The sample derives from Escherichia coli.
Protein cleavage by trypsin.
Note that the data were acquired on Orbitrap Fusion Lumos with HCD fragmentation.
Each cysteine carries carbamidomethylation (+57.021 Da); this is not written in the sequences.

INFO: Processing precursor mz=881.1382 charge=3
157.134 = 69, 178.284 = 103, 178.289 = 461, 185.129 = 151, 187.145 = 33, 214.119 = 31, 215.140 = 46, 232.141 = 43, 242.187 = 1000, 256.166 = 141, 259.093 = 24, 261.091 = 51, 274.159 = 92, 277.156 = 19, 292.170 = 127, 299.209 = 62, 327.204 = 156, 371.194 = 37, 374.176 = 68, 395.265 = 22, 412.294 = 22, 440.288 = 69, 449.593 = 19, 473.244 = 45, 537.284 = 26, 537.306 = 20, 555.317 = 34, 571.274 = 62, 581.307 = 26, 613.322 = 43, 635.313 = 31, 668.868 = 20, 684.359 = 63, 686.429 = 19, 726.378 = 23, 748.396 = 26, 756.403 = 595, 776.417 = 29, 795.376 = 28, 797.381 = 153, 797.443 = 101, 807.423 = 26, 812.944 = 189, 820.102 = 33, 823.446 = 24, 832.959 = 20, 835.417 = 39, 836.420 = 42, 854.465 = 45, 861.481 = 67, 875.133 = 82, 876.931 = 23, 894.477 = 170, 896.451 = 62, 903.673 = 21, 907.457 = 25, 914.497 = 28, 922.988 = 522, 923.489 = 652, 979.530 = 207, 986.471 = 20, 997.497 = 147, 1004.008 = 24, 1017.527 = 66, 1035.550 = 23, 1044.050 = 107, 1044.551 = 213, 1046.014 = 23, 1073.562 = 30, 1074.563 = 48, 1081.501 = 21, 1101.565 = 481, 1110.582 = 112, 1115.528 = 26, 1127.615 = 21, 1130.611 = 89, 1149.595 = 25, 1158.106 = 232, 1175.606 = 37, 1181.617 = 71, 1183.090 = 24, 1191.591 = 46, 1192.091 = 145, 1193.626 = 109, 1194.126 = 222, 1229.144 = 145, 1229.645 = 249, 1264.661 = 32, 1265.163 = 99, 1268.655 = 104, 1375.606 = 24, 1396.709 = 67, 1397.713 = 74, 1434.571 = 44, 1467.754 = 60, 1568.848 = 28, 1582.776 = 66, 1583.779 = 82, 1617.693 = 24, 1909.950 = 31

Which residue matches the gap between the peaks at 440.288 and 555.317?
The two peaks differ by 115.029; this matches aspartate (D), residue mass 115.027.

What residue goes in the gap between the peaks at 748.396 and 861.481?
The difference is 113.085, which corresponds to leucine or isoleucine (L/I), residue mass 113.084.

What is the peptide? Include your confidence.
IAAALDELGYIPNRAPDILSNATSR 0.99

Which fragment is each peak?
mz,ion
157.134,a2
185.129,b2
214.119,internal-AAA
256.166,b3
277.156,internal-YI
299.209,a4
327.204,b4
371.194,internal-AALD
412.294,a5
440.288,b5
537.284,y10^2
537.306,b6-H2O
555.317,b6
635.313,y6
684.359,b7
748.396,y7
756.403,y14^2
776.417,b15-NH3^2
797.443,b8
812.944,y15^2
854.465,b9
861.481,y8
875.133,p-H2O^3
894.477,y16^2
922.988,y17^2
923.489,y17^2 M+1
979.530,y18^2
1017.527,b10
1044.050,y19^2
1044.551,y19^2 M+1
1073.562,y10
1101.565,y20^2
1130.611,b11
1149.595,y21-NH3^2
1158.106,y21^2
1181.617,b23-H2O^2
1193.626,y22^2
1194.126,y22^2 M+1
1229.144,y23^2
1229.645,y23^2 M+1
1264.661,y24^2
1397.713,y13-NH3
1568.848,b15

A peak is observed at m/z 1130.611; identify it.
The identity of the m/z 1130.611 peak is b11: the first 11 residues (IAAALDELGYI), charge 1+.

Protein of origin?
HTH-type transcriptional regulator GntR (gntR, P0ACP5), residues 40 to 64.